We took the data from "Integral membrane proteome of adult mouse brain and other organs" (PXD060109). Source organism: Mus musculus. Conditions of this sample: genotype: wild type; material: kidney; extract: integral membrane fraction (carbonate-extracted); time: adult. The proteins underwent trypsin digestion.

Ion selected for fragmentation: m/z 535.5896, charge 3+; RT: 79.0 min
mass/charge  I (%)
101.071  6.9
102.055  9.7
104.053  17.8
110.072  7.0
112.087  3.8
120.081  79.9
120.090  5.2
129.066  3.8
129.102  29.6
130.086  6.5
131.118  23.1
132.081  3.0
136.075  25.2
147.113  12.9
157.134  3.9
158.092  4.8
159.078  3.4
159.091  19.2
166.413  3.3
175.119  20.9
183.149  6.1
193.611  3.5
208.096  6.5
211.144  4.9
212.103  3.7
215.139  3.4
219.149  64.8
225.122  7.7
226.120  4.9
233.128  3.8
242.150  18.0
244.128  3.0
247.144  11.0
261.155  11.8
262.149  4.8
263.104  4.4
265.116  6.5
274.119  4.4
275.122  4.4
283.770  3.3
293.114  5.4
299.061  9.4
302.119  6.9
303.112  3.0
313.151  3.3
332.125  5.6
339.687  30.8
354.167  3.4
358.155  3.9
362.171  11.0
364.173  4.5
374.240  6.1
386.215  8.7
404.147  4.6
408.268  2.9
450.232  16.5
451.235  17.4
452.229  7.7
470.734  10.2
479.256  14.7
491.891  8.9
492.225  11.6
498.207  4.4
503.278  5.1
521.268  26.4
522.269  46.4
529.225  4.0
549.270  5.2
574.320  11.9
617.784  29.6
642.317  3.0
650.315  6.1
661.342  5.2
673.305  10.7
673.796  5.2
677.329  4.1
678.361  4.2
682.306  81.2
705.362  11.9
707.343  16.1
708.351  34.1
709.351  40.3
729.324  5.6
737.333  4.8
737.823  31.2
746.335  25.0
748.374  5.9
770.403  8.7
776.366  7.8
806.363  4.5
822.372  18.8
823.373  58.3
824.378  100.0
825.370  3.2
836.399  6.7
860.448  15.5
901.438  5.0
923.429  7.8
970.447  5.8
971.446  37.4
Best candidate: LQEYMFDRPYSR
Probability correct: 0.99
Chemical formula: C72H105N19O21S
Backbone bonds with an ion: 8 of 11
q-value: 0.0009
Source protein: Metalloendopeptidase OMA1, mitochondrial (Oma1, Q9D8H7)
Residues: 374-385
Measured neutral mass: 1603.747 Da
Order not fixed by the main ion series: Y4-M5, F6-D7, P9-Y10
Ions assigned: y1 = 175.119, y2 = 262.149, y4 = 522.269, y5 = 678.361, y5++ = 339.687, y7++ = 470.734, y9++ = 617.784, y10++ = 682.306, y11++ = 746.335, b2 = 242.150, y1-NH3 = 158.092, y5-NH3 = 661.342, y6-NH3 = 776.366, y7-NH3 = 923.429, y10-H2O++ = 673.305, y10-NH3++ = 673.796, y11-H2O++ = 737.333, y11-NH3++ = 737.823, b2-NH3 = 225.122, b3-NH3 = 354.167, Q immonium = 101.071, E immonium = 102.055, M immonium = 104.053, R-NH3 immonium = 112.087, F immonium = 120.081, Y immonium = 136.075
Likely also present: KLPSQSEMMAEINK (3+), giving y1 = 147.113, y2 = 261.155, y3 = 374.240, y4 = 503.278, y5 = 574.320, y6 = 705.362, b7 = 770.403, y7 = 836.399, b8 = 901.438